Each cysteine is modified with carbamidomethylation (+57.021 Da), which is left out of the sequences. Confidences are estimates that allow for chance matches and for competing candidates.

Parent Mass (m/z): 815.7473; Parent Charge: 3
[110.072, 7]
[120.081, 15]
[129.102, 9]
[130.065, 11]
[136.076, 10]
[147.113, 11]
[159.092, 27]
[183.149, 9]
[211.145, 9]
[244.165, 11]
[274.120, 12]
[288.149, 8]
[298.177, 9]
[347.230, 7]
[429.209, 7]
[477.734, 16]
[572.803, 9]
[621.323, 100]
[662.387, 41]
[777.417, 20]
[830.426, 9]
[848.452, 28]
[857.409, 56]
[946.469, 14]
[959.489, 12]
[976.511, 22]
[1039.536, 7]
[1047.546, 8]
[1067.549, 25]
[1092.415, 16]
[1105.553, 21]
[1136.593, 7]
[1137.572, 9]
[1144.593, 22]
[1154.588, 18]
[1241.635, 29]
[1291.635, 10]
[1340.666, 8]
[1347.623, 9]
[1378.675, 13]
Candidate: MRPASWGAPISWEQADPFASLK
Reliability: 90%
Formula: C112H165N29O31S; Monoisotopic mass: 2444.1947 Da; Share of listed intensity explained: 61%; Taxon: Mus musculus
Identified fragments: y1 at 147.113, y3 at 347.230, y6 at 662.387, y7 at 777.417, y8 at 848.452, y9 at 976.511, y10 at 1105.553, y11 at 1291.635, y12 at 1378.675, y15(2+) at 830.426, b2 at 288.149, b8 at 857.409, b8(2+) at 429.209, b9(2+) at 477.734, b10 at 1067.549, b11 at 1154.588, b12 at 1340.666, y1-H2O at 129.102, y9-NH3 at 959.489, PI-CO internal at 183.149, PI internal at 211.145, SW internal at 274.120, PIS internal at 298.177, immonium F at 120.081, immonium W at 159.092

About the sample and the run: Taxon: Mus musculus. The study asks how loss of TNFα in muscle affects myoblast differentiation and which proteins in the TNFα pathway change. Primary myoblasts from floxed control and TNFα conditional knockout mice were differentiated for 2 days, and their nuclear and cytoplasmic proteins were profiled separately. Conditions of this sample: material: primary myoblasts; genotype: floxed control (Tnf flox); time: 2 days differentiation; extract: cytoplasmic protein fraction. The digesting enzyme was trypsin. The fragmentation method was HCD, and the measurements were made on Orbitrap Exploris 480.